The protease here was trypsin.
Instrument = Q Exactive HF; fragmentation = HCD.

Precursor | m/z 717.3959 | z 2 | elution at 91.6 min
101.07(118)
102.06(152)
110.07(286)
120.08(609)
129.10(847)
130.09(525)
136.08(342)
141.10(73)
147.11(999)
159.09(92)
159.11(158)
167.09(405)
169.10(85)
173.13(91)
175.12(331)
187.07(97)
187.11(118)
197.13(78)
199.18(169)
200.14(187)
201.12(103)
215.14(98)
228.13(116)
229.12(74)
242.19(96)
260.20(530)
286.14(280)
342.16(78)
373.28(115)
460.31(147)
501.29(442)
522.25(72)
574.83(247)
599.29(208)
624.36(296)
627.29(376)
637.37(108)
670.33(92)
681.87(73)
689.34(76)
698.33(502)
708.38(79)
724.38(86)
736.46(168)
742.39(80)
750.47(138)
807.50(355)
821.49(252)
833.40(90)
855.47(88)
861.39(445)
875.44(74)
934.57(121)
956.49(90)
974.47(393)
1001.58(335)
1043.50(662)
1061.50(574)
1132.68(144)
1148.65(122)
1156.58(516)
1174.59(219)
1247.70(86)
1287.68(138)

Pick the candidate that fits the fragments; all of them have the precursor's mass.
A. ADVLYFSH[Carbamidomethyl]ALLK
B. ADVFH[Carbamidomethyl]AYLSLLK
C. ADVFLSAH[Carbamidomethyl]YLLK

Answer: B (ADVFH[Carbamidomethyl]AYLSLLK). The number of matched b and y ions is 13 for A, 21 for B and 15 for C.

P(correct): 90%
Explained peaks:
110.07 H immonium
120.08 F immonium
129.10 y1-H2O
130.09 y1-NH3
136.08 Y immonium
147.11 y1
173.13 internal-LS-CO
187.07 b2
201.12 internal-LS
242.19 y2-H2O
260.20 y2
286.14 b3
342.16 internal-FH[Carbamidomethyl]
373.28 y3
460.31 y4
501.29 y8++
522.25 b9-H2O++
574.83 y9++
599.29 a5
624.36 y10++
627.29 b5
670.33 a6
681.87 y11++
698.33 b6
708.38 precursor-H2O++
736.46 y6
807.50 y7
861.39 b7
974.47 b8
1001.58 y8
1043.50 b9-H2O
1061.50 b9
1148.65 y9
1156.58 b10-H2O
1174.59 b10
1287.68 b11